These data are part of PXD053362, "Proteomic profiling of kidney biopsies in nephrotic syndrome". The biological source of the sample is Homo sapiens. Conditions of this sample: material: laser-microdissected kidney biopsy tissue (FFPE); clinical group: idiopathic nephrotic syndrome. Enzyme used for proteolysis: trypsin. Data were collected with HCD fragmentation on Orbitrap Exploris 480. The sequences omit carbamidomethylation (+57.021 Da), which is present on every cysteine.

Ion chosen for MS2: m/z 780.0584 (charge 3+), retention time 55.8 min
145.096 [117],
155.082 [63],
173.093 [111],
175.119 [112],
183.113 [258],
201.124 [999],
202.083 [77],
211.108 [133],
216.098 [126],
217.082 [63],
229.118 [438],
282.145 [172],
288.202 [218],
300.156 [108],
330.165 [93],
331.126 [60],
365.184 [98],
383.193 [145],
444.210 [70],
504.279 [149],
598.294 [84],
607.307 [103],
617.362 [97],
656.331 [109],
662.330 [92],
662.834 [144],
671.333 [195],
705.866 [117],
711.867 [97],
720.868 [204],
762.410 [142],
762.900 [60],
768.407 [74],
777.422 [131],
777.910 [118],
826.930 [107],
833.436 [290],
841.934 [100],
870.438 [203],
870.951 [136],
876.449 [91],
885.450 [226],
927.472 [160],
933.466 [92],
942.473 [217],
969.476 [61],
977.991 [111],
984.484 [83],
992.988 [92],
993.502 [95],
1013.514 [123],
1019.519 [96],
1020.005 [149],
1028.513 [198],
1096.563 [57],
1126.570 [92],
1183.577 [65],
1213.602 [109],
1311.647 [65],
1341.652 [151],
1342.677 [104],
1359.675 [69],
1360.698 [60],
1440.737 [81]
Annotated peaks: none
Ranking: unassigned